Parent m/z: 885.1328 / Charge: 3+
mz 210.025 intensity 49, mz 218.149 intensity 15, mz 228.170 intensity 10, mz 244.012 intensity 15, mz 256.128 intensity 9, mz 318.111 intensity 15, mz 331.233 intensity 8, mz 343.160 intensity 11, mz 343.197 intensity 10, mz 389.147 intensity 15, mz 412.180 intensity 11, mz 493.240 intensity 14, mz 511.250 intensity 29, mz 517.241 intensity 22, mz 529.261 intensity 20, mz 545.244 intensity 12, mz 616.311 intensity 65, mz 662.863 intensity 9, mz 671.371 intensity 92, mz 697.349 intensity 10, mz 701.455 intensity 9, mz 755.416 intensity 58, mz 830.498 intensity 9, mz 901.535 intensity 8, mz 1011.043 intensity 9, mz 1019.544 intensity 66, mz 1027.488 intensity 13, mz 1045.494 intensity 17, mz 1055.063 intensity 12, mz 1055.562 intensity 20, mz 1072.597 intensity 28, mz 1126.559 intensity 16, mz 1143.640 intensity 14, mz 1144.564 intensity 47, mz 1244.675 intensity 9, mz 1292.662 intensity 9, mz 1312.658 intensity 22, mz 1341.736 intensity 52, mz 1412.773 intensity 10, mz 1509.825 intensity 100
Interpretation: VKDMAAPGTSSVPAPTAGNAEKLEIAK, 0.99
Intensity explained: 81%
Peak assignments:
- 218.149: y2+ +AK
- 331.233: y3+ +I
- 701.455: y6+ +KLE
- 830.498: y7+ +E
- 901.535: y8+ +A
- 1072.597: y10+ +GN
- 1143.640: y11+ +A
- 1244.675: y12+ +T
- 1341.736: y13+ +P
- 671.371: y13++
- 1412.773: y14+ +A
- 1509.825: y15+ +P
- 755.416: y15++
- 1019.544: y21++
- 1055.063: y22++ +A
- 228.170: b2+ +VK
- 343.197: b3+ +D
- 616.311: b6+ +MAA
- 1045.494: b11+
- 1144.564: b12+ +V
- 1312.658: b14+ +PA
- 1055.562: y10-NH3+
- 662.863: y13-NH3++
- 1027.488: b11-H2O+
- 1126.559: b12-H2O+
- 256.128: int(PGT)
- 318.111: int(DMA)
- 343.160: int(PGTS)
- 389.147: int(DMAA)
- 529.261: int(PGTSSV)

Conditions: The study covers Homo sapiens and Mus musculus. The peptides result from digestion with trypsin. Acquired on Q Exactive.